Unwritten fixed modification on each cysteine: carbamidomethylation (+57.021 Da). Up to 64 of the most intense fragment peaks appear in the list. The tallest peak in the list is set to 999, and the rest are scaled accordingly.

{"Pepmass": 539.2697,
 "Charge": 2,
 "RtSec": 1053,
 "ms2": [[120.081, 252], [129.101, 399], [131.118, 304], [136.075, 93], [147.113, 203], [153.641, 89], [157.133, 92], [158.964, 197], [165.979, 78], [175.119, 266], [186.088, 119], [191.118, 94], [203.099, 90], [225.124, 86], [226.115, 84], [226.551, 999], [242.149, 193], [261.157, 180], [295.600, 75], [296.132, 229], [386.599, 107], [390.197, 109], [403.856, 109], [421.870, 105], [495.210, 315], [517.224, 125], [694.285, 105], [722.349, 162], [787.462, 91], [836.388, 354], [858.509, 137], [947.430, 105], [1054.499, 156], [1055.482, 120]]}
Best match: IQNANFENK (prob. 0.99)
Modified residues: none
Molecular formula: C46H72N14O16
Precursor error: -0.2 ppm
Intensity explained: 33%
Observed mass: 1076.525 Da
Order taken from the database: I1-Q2, A4-F6
Explained peaks: {"F immonium": 120.081, "y(1)-H2O": 129.101, "y(1)": 147.113, "b(2)-NH3": 225.124, "b(2)": 242.149, "y(2)": 261.157, "y(3)": 390.197, "y(6)": 722.349, "y(7)": 836.388, "y(8)-NH3": 947.430}

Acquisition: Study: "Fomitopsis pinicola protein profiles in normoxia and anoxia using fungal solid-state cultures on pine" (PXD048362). Taxon: Fomitopsis pinicola. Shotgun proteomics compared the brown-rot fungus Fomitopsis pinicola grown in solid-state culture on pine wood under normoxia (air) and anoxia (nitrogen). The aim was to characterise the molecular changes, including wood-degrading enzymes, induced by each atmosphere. Proteins were subjected to digestion with trypsin. The mass spectrometer used for acquisition was Orbitrap Exploris 480.